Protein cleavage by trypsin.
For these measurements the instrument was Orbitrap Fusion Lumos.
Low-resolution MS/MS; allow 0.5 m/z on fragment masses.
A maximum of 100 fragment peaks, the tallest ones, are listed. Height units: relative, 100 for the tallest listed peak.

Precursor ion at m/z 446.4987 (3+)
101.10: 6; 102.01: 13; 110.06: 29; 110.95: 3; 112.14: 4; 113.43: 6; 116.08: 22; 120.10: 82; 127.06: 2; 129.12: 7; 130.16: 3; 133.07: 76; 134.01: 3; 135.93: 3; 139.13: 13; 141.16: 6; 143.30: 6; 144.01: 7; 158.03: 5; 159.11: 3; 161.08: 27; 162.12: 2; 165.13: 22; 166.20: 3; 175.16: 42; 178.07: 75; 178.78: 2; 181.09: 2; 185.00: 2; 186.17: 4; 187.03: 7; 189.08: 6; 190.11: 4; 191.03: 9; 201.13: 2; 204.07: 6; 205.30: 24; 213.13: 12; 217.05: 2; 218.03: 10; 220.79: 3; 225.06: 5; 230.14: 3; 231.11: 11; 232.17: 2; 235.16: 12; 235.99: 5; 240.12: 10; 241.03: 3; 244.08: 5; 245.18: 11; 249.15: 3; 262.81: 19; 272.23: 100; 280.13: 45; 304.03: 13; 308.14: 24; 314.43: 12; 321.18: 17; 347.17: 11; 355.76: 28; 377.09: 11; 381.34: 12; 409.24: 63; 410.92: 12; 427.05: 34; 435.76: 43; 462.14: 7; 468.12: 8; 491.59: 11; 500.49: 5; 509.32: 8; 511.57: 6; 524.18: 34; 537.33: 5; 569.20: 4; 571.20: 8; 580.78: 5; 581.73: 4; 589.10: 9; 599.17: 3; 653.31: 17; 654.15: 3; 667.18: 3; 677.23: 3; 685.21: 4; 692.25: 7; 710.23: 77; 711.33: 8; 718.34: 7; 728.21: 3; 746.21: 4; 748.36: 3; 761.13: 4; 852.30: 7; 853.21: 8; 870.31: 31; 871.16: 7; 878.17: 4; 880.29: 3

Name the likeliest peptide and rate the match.
C(+57.02)C(+57.02)FC(+57.02)GEDHPR
Probability: 0.99
Alternative assignments: none in contention

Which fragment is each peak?
immonium H 110.06; immonium F 120.10; a1 133.07; y1 175.16; y3++ 205.30; y4++ 262.81; y2 272.23; b2 321.18; y6++ 355.76; y3 409.24; y7++ 435.76; b3 468.12; y8++ 509.32; y4 524.18; y9++ 589.10; y5 653.31; y5 isotope 654.15; b5 685.21; y6 710.23; y6 isotope 711.33; y7 870.31; y7 isotope 871.16

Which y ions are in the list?
y1, y2, y3, y4, y5, y6, y7, y8 and y9.